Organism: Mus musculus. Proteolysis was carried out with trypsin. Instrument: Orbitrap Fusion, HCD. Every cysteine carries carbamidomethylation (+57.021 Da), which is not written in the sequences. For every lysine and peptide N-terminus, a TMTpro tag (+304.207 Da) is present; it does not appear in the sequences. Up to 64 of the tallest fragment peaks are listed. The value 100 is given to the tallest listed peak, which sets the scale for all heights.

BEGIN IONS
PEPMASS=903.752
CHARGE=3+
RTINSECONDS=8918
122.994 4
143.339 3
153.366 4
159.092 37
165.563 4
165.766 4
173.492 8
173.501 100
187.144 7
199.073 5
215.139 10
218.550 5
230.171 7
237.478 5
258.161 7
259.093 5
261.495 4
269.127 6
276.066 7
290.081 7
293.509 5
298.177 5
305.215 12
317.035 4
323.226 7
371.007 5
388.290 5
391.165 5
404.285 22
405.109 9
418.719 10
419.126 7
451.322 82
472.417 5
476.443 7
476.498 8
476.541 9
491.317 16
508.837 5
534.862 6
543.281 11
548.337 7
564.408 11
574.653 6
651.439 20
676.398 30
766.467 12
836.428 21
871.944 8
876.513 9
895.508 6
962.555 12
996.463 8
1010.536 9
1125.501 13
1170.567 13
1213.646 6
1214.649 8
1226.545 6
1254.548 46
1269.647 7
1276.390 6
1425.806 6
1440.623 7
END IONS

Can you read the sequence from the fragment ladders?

Charge 3+ and m/z 903.752 put the neutral mass of the precursor at 2708.234 Da.

Start at 19.018 (water plus a proton) and follow the y series from the C-terminus:
y1 451.322: +432.304 = K(+304.21)
y2 564.408: +113.086 = L/I
y3 651.439: +87.031 = S
y4 766.467: +115.028 = D
y5 895.508: +129.041 = E
y6 1010.536: +115.028 = D
y7 1170.567: +160.031 = C(+57.02)
y8 1269.647: +99.080 = V
Difference between MH+ and the last y ion: 1439.59 = residues not identified by this step

For the b series, read from the N-terminus and start from a proton (1.007):
b1 404.285: +403.278 = V with the terminal +304.21
b2 491.317: +87.032 = S
b3 548.337: +57.020 = G
b4 676.398: +128.061 = Q
b5 836.428: +160.030 = C(+57.02)
b6 996.463: +160.035 = C(+57.02)
b7 1125.501: +129.038 = E
b8 1254.548: +129.047 = E
b9 1440.623: +186.075 = W

VSGQCCEEWVCDEDSIK, calculated mass 2708.238 Da, is the peptide that was matched. The steps do not tell L from I, so the letters chosen there are not shown by the ladders.

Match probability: 99%
Marked peaks:
y1	451.322
y2	564.408
y3	651.439
y4	766.467
y5	895.508
y6	1010.536
y7	1170.567
y8	1269.647
b1	404.285
b2	491.317
b3	548.337
b4	676.398
b5	836.428
b6	996.463
b7	1125.501
b8	1254.548
b9	1440.623
a8	1226.545
int(EE)	259.093
int(CD)	276.066
int(CE)	290.081
int(CDE)	405.109
int(CEE)	419.126
W immonium	159.092
tag ion	305.215